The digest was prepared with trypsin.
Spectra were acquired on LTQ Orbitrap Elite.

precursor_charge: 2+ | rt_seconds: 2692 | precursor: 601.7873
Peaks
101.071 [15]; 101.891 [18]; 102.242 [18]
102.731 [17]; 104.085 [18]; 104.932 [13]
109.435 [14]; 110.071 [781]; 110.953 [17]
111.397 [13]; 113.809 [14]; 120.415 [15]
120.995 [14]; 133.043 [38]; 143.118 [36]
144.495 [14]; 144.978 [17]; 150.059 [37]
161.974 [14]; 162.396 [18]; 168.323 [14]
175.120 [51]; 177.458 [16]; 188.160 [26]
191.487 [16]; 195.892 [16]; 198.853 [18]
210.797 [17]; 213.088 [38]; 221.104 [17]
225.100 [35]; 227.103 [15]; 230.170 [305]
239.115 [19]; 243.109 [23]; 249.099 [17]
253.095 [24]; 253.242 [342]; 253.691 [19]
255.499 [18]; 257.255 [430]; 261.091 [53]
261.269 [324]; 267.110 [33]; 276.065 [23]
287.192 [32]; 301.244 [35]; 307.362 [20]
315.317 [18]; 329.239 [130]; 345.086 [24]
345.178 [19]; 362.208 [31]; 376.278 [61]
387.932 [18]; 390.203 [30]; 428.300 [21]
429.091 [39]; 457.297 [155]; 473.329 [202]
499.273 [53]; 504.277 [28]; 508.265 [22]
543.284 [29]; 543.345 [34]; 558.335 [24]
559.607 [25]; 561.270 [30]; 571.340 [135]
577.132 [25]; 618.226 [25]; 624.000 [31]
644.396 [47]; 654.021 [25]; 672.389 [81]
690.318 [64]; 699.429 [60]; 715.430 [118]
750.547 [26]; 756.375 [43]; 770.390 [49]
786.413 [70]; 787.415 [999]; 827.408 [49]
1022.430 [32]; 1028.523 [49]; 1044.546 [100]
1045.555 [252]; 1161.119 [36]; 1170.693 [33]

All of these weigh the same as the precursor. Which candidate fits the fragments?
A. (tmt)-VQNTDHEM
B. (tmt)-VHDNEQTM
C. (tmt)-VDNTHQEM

A, namely (tmt)-VQNTDHEM.

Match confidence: fairly confident, 90%
Peak identities:
immonium Q: 101.07
immonium H: 110.07
y1: 150.06
intact tag: 230.17
y2-H2O: 261.09
a1: 301.24
b1: 329.24
b2: 457.30
a3: 543.35
b3: 571.34
a4: 644.40
b4: 672.39
b5-NH3: 770.39
b5: 787.42